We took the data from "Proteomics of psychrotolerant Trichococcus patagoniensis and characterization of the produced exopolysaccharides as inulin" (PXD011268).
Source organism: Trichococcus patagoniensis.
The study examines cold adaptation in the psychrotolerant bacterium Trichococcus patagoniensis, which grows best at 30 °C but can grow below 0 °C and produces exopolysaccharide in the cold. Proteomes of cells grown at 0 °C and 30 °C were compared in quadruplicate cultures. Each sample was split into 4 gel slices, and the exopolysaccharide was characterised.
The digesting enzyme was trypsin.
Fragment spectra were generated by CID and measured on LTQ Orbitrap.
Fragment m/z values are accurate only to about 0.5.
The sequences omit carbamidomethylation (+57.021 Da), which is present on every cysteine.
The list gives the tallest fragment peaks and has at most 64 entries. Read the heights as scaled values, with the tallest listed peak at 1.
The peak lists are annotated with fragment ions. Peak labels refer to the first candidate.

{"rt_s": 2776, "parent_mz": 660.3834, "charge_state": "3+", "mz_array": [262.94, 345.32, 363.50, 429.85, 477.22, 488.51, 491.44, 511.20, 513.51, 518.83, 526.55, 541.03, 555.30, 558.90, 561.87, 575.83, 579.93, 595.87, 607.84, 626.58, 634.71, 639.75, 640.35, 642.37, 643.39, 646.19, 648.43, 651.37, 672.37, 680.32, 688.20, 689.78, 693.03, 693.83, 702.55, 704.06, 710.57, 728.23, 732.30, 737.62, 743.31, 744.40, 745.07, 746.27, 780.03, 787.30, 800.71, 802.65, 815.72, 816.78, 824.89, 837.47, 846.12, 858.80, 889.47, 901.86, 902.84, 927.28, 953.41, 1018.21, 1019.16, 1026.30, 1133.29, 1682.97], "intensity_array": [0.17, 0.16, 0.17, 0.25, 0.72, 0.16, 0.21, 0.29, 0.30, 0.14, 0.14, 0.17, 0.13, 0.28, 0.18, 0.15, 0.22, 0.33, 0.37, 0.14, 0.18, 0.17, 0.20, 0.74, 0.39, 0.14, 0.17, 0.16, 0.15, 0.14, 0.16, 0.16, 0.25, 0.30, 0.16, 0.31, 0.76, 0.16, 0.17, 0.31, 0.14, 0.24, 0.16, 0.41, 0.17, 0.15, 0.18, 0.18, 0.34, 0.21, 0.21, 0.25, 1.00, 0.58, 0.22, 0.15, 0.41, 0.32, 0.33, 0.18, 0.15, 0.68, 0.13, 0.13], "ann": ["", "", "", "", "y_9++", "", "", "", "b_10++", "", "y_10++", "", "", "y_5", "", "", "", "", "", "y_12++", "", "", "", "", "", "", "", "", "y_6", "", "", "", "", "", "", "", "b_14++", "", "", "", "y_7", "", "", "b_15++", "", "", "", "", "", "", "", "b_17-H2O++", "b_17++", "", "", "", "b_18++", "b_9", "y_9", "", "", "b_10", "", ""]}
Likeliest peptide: AKVVEAEAEVPLALAEALR (99%)
Error: +9.3 ppm; Explained intensity: 36%; Bond coverage: 9 of 18; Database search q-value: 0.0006; Protein's organism: Trichococcus patagoniensis; Stretches of unproven order: A1-E7, A8-E9, P11-L12, E16-A17